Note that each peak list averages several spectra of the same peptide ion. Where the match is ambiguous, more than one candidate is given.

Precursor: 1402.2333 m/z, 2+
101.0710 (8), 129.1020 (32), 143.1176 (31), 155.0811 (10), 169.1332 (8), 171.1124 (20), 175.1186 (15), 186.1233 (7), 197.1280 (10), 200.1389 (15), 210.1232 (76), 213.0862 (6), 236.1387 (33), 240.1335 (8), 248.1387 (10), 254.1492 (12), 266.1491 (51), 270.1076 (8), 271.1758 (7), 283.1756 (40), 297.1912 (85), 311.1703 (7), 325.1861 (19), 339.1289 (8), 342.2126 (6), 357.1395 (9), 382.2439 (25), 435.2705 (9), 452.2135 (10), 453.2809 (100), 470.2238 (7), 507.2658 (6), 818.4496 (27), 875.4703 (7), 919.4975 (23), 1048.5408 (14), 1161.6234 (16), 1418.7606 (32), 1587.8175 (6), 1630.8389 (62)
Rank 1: QLAGMRGLM[+15.9949]AKPDGSIIETPITANFR
Chance of being right: 55%
Alternative assignments: QLAGM[+15.9949]RGLMAKPDGSIIETPITANFR, probability 35%
Positional isomers that this scan does not fully resolve.
Protein: DNA-directed RNA polymerase subunit beta' (rpoC, P0A8T7)
Identified fragments, assuming the first: 175.1186 is y_1 +R, 507.2658 is y_4 +ANF, 818.4496 is y_7 +PIT, 919.4975 is y_8 +T, 1048.5408 is y_9 +E, 1161.6234 is y_10 +I, 1418.7606 is y_13 +GSI, 1630.8389 is y_15 +PD, 101.0710 is a_1, 270.1076 is internal-PDG, 297.1912 is internal-AKP, 357.1395 is internal-PDGS, 470.2238 is internal-PDGSI

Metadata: Sample source (organism): Escherichia coli. Precursor fragmentation: HCD.